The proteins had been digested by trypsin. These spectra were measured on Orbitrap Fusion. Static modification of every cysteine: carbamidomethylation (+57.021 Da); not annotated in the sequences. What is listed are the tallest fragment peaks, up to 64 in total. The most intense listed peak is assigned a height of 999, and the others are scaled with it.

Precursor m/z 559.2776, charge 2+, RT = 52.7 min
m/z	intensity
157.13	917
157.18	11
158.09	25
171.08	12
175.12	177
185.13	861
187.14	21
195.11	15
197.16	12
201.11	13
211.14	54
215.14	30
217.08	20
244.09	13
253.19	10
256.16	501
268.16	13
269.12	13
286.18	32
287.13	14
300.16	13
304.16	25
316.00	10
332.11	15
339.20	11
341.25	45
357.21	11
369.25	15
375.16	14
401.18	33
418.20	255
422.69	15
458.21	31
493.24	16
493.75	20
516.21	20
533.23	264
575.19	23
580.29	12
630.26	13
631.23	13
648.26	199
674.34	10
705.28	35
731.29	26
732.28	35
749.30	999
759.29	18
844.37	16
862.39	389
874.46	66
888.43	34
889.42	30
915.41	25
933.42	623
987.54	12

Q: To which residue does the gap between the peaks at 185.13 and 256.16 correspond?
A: The gap equals 71.03 and corresponds to alanine (A), which has a residue mass of 71.04.

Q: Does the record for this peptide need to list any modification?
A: No.

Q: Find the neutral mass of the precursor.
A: The neutral mass is 1116.541 Da, from (m/z − 1.00728) × 2.

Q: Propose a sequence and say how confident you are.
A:
1) ALAITDDNER | 0.99

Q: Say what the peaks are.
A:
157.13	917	a2+
157.18	11	?
158.09	25	y1-NH3+
171.08	12	?
175.12	177	y1+
185.13	861	b2+
187.14	21	IT-CO internal
195.11	15	?
197.16	12	?
201.11	13	?
211.14	54	?
215.14	30	IT internal
217.08	20	TD internal
244.09	13	NE internal
253.19	10	?
256.16	501	b3+
268.16	13	AIT-H2O internal
269.12	13	?
286.18	32	AIT internal
287.13	14	y2-NH3+
300.16	13	?
304.16	25	y2+
316.00	10	?
332.11	15	TDD internal
339.20	11	?
341.25	45	a4+
357.21	11	?
369.25	15	b4+
375.16	14	y6++
401.18	33	y3-NH3+
418.20	255	y3+
422.69	15	y7-H2O++
458.21	31	y8-H2O++
493.24	16	?
493.75	20	?
516.21	20	y4-NH3+
533.23	264	y4+
575.19	23	?
580.29	12	?
630.26	13	?
631.23	13	y5-NH3+
648.26	199	y5+
674.34	10	?
705.28	35	?
731.29	26	y6-H2O+
732.28	35	y6-NH3+
749.30	999	y6+
759.29	18	?
844.37	16	y7-H2O+
862.39	389	y7+
874.46	66	?
888.43	34	?
889.42	30	?
915.41	25	y8-H2O+
933.42	623	y8+
987.54	12	?